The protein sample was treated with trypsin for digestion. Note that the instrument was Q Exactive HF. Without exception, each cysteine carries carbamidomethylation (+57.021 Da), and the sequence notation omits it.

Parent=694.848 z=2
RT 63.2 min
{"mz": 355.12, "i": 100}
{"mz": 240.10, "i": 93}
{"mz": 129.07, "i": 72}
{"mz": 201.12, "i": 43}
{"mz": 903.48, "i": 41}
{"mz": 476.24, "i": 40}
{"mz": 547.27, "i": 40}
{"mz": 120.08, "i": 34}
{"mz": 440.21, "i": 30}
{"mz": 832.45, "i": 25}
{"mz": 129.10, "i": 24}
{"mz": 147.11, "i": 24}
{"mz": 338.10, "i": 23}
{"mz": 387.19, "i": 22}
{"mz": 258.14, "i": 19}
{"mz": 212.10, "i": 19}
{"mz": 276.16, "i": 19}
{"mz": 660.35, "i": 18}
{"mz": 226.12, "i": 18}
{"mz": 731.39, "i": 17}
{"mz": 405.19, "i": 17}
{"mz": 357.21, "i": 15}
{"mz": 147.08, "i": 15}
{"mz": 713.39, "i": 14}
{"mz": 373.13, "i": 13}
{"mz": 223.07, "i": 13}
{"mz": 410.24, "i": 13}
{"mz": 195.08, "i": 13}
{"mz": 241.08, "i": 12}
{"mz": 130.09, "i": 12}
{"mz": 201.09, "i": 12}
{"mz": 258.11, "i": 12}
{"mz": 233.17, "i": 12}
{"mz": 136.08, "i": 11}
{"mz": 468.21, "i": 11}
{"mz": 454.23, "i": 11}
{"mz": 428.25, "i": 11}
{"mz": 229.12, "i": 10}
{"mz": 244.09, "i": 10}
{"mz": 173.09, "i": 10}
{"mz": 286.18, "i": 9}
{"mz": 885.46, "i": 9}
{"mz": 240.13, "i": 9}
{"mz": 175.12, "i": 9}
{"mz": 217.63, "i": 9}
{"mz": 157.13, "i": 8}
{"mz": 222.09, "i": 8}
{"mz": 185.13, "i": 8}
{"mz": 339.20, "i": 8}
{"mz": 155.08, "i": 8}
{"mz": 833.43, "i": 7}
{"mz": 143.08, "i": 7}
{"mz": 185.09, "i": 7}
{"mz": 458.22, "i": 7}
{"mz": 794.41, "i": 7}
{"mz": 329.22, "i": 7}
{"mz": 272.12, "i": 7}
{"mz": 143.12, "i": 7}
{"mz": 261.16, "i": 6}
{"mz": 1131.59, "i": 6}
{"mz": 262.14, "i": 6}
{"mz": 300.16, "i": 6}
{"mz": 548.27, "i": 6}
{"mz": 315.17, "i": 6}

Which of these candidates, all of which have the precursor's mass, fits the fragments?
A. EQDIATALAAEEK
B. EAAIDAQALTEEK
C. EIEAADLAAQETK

EQDIATALAAEEK, candidate A. The b and y ions that match come to 12 for A, 5 for B and 1 for C.

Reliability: confident, 99%
Annotated peaks:
m/z 129.10: y1-H2O
m/z 130.09: y1-NH3
m/z 143.08: AA internal
m/z 147.11: y1
m/z 155.08: AT-H2O internal
m/z 157.13: IA-CO internal
m/z 173.09: AT internal
m/z 185.13: IA internal
m/z 201.09: AE internal
m/z 201.12: DI-CO internal
m/z 229.12: DI internal
m/z 240.10: b2-H2O
m/z 241.08: b2-NH3
m/z 244.09: QD internal
m/z 258.11: b2
m/z 258.14: y2-H2O
m/z 272.12: AAE internal
m/z 276.16: y2
m/z 286.18: IAT internal
m/z 355.12: b3-H2O
m/z 357.21: IATA internal
m/z 373.13: b3
m/z 387.19: y3-H2O
m/z 405.19: y3
m/z 458.22: y4-H2O
m/z 468.21: b4-H2O
m/z 476.24: y4
m/z 547.27: y5
m/z 660.35: y6
m/z 713.39: y7-H2O
m/z 731.39: y7
m/z 832.45: y8
m/z 885.46: y9-H2O
m/z 903.48: y9
m/z 1131.59: y11